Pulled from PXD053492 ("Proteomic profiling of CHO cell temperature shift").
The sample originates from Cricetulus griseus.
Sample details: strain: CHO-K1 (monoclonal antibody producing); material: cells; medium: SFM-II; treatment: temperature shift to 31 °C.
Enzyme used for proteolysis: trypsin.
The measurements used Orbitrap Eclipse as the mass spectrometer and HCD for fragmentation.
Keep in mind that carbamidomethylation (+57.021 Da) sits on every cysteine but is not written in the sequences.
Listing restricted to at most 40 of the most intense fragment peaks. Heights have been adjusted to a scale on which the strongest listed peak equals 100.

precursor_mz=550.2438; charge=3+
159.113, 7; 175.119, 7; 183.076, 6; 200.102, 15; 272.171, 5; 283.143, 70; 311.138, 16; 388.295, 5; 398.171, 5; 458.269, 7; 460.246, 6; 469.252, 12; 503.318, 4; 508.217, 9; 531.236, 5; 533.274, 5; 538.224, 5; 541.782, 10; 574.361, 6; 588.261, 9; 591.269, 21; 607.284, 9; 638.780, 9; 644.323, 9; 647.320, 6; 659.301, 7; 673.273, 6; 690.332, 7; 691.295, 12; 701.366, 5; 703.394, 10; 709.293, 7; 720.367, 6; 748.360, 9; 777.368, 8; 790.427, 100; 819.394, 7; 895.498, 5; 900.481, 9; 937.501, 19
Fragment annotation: y5 (591.269), y6 (690.332), y7 (777.368), b6 (709.293), b6-H2O (691.295)
Proposed sequence: HYGYTSYSVSNNEK
Match probability: 90%
Modifications: none
Calculated mass: 1647.7165 Da
Matched intensity: 11%
Cleavages seen: 4 of 13
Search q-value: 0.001
Species: Cricetulus griseus
Measured neutral mass: 1647.710 Da
Likely co-fragmented peptide: YFSEADKIK (2+, m/z 550.78): b2 (311.138), y3 (388.295), b3 (398.171), y4 (503.318), y6 (703.394), y7 (790.427), y8 (937.501)